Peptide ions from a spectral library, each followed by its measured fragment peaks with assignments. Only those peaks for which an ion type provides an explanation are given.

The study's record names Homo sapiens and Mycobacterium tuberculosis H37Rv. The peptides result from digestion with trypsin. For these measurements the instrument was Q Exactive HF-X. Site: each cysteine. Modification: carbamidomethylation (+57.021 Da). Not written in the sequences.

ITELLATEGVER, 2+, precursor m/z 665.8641
761.380  999 y7
874.461  636 y8
175.119  467 y1
690.342  397 y6
326.171  397 b3-H2O
344.182  370 b3
197.129  314 b2-H2O
215.139  310 b2
1116.585  293 y10
987.546  276 y9
187.144  250 a2
460.250  211 y4
589.293  191 y5
457.267  164 b4
439.255  164 b4-H2O
672.331  135 y6-H2O
Reliability: secure

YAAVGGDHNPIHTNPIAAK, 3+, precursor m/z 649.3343
235.108  999 b2
136.076  998 Y immonium
207.113  784 a2
306.144  678 b3
771.897  557 y15^2+ isotope
771.396  528 y15^2+
129.102  414 y1-H2O
1061.612  373 y10
856.448  276 y17^2+
851.473  256 y8
110.072  256 H immonium
820.929  214 y16^2+
499.324  175 y5
289.187  165 y3
147.113  159 y1
714.416  157 y7
130.086  127 y1-NH3
891.964  123 y18^2+
656.860  112 y12^2+
426.240  111 y8^2+
Reliability: secure

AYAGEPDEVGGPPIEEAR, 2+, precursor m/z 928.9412
1365.661  999 y13
925.472  930 y9
235.108  312 b2
811.430  307 y7
868.448  283 y8
1024.540  280 y10
683.335  238 y13^2+
258.108  232 int AGE
342.130  206 int EPD
207.113  202 a2
1153.581  187 y11
464.215  160 a5
441.198  151 int PDEV
213.087  140 int PD
306.144  138 b3
363.166  106 b4
492.210  104 b5
1552.730  92 y15 isotope
187.072  91 int GE
136.076  86 Y immonium
175.119  86 y1
1268.603  79 y12
504.239  68 y4
102.055  63 E immonium
375.197  58 y3
246.156  58 y2
474.196  58 b5-H2O
1551.729  56 y15
Reliability: secure